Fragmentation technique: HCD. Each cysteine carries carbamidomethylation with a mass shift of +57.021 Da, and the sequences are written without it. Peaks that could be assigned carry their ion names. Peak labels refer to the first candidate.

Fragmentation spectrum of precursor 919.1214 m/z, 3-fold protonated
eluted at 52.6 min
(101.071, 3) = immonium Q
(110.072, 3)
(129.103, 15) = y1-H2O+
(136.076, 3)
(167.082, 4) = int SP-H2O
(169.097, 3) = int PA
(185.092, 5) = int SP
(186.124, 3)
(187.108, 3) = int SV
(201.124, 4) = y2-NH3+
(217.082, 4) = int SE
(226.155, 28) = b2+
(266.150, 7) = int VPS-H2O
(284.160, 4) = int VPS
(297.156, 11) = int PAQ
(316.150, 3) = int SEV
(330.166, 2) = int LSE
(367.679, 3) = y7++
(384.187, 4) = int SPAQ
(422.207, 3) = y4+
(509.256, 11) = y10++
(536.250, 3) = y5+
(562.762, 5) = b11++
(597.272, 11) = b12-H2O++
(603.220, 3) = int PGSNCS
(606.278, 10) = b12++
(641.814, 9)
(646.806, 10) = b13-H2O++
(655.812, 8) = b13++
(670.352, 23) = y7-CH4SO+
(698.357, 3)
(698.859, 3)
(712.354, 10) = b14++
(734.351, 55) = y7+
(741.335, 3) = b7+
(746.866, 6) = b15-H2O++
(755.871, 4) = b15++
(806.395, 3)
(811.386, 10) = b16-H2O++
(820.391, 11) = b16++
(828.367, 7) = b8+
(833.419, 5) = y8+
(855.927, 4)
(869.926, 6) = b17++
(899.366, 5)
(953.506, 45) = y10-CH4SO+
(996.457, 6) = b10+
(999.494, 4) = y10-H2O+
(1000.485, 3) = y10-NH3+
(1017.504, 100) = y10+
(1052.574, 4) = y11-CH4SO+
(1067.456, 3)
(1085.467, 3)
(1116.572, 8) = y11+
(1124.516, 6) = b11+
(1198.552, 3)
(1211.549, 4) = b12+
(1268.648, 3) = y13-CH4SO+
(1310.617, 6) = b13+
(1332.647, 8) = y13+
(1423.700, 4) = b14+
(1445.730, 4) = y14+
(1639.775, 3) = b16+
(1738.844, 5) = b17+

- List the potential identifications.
  - PKPGSNCSPAQSVLSEVPSVPTNGM(ox)AK, 0.99